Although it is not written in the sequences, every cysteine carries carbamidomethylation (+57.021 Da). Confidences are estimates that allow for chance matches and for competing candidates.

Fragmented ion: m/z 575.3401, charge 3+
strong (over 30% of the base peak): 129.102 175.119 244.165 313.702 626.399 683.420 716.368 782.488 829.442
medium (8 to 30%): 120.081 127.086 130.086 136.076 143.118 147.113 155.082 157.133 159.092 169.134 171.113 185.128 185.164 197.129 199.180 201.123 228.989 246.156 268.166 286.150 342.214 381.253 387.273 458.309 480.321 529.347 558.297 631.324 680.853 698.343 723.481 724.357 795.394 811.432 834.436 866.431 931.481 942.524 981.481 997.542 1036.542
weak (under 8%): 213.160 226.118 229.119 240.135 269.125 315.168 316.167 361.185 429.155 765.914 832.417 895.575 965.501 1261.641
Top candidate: SKGVGEASLIVGPAAIVR [confident]
Modifications: none | Calculated monoisotopic mass: 1722.9992 Da | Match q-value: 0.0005 | Neutral mass: 1722.998 Da
Assigned peaks: int GP-CO at 127.086 | int GP at 155.082 | int AI-CO at 157.133 | y1 at 175.119 | int AI at 185.128 | int IV-CO at 185.164 | int SL at 201.123 | int IV at 213.160 | int GPA at 226.118 | int PAA at 240.135 | y6^2 at 313.702 | b7^2 at 315.168 | y7^2 at 342.214 | y3 at 387.273 | y4 at 458.309 | y5 at 529.347 | y6 at 626.399 | y7 at 683.420 | b8-H2O at 698.343 | y8 at 782.488 | b9-H2O at 811.432 | b9 at 829.442 | y9 at 895.575 | b10 at 942.524

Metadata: The sample: organism: Metallosphaera javensis and Candidatus Micrarchaeota ARM-1; material: whole cells; treatment: co-culture with symbiont ARM-1. The peptides come from proteins digested with trypsin. Acquired on Orbitrap Exploris 480 with HCD.